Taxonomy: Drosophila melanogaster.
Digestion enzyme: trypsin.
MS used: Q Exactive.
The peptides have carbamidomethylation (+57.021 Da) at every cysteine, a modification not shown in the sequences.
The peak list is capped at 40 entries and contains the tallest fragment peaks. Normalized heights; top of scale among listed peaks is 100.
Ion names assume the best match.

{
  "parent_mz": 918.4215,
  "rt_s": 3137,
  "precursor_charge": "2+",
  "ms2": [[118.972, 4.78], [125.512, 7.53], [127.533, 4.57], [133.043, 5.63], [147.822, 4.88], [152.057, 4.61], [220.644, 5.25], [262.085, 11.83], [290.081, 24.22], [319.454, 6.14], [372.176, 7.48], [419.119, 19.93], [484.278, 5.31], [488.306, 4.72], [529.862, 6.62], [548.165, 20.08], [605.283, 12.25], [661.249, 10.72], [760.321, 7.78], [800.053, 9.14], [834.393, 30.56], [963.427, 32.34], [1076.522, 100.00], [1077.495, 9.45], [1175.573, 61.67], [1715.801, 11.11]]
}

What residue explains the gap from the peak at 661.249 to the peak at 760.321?
gap=99.072; residue=valine (V); residue mass=99.068

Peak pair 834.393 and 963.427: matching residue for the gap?
They sit 129.034 apart, and that matches glutamate (E) (residue mass 129.043).

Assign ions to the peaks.
1076.522: y9; 1175.573: y10; 963.427: y8; 834.393: y7; 290.081: b2; 548.165: b4; 419.119: b3; 605.283: y5; 262.085: a2; 661.249: b5; 760.321: b6; 372.176: int EEL; 133.043: a1

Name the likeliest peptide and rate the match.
{"CEEELVLETQNNTEK": "high"}

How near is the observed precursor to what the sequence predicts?
That is an error of +1.6 ppm, since the calculated m/z is 918.4200.

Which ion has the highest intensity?
That peak, m/z 1076.522, is y9: the last 9 residues (LETQNNTEK), charge 1+.

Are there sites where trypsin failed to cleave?
No missed sites.